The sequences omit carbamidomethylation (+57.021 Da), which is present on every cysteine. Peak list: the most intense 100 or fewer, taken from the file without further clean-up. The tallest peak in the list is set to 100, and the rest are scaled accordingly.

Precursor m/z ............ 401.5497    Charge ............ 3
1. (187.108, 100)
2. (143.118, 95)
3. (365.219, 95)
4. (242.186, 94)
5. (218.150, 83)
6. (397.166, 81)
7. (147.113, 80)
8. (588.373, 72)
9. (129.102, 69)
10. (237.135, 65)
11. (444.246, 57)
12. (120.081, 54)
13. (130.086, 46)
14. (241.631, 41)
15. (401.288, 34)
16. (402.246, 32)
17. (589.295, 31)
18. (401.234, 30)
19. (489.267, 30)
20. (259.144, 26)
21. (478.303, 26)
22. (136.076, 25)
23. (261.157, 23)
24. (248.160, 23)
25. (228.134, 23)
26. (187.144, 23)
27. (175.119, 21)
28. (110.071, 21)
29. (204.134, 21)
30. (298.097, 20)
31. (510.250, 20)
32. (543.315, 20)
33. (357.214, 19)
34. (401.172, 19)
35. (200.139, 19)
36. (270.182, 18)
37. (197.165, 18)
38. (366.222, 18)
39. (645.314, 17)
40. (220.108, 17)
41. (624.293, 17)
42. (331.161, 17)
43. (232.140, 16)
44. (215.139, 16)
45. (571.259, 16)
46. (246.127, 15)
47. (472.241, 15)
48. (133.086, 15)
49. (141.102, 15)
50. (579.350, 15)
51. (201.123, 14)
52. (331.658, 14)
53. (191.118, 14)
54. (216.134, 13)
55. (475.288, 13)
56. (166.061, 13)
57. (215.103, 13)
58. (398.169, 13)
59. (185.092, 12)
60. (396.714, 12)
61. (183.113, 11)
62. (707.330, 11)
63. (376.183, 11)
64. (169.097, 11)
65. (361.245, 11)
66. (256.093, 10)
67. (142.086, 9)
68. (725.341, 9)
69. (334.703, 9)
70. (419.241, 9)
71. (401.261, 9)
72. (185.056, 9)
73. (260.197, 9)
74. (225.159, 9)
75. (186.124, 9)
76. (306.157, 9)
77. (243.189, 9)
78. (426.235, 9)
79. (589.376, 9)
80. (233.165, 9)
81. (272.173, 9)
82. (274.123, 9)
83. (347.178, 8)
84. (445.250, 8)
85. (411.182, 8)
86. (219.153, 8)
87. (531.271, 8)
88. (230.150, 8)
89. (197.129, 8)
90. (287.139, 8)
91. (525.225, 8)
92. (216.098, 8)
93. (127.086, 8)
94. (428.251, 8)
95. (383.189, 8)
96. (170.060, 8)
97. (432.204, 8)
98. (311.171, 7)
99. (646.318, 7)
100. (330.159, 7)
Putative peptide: VHCLNTLFAK
Certainty: high
PTMs: only the fixed ones; Monoisotopic mass: 1201.6278 Da; Explained intensity: 35%
Ions assigned: 110.07 (immonium H) | 120.08 (immonium F) | 129.10 (y1-H2O) | 130.09 (y1-NH3) | 147.11 (y1) | 183.11 (y3++) | 200.14 (y2-H2O) | 201.12 (y2-NH3) | 218.15 (y2) | 219.15 (y2 iso1) | 237.14 (b2) | 365.22 (y3) | 366.22 (y3 iso1) | 397.17 (b3) | 398.17 (b3 iso1) | 411.18 (int(HCL)) | 478.30 (y4) | 510.25 (b4) | 525.23 (int(HCLN)) | 579.35 (y5) | 624.29 (b5) | 707.33 (b6-H2O) | 725.34 (b6)

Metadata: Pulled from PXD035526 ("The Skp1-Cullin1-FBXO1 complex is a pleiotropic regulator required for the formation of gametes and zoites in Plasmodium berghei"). The sample is from Plasmodium berghei anka. Sample conditions: strain: ANKA; extract: anti-HA co-immunoprecipitation.